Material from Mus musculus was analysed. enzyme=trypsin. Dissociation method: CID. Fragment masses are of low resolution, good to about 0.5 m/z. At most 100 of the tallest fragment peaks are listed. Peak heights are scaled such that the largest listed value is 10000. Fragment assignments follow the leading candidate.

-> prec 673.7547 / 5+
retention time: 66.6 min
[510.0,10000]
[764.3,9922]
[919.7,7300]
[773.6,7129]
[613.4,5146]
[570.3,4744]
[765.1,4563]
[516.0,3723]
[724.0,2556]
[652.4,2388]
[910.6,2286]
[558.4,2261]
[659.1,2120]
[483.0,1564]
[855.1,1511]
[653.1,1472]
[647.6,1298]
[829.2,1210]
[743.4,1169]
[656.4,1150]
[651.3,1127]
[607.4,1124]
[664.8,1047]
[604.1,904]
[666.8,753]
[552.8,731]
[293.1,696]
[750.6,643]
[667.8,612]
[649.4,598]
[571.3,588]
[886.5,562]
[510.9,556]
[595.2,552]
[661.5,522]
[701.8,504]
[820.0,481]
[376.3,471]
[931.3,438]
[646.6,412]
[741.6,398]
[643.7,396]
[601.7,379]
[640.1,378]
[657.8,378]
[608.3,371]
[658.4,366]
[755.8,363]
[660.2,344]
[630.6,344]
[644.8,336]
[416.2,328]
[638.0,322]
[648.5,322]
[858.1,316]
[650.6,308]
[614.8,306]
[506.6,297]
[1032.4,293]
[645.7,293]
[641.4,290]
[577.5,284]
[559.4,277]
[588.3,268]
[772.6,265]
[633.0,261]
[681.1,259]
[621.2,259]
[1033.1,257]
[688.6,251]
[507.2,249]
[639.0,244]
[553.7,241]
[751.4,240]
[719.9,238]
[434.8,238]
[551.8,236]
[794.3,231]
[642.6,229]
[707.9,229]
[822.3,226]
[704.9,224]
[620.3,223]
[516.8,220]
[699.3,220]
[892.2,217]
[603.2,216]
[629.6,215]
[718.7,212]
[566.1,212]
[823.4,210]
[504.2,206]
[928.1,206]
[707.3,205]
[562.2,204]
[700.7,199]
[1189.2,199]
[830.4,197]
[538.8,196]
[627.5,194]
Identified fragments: 376.3 -> y1; 558.4 -> y8++; 651.3 -> y9++; 764.3 -> y11++; 829.2 -> y12++; 607.4 -> y13+++; 700.7 -> b2; 724.0 -> b8++; 773.6 -> b9++; 855.1 -> b10++; 919.7 -> b11++; 510.0 -> y7++ or y11+++; 910.6 -> y13++ or b11-H2O++
Candidate peptides:
1. (tmt)-K(tmt)LSEC(cam)LQEVYEPEWPGRDEANK(tmt) (99%)
Explained intensity: 46%; Protein: Myc box-dependent-interacting protein 1 (Bin1, O08539)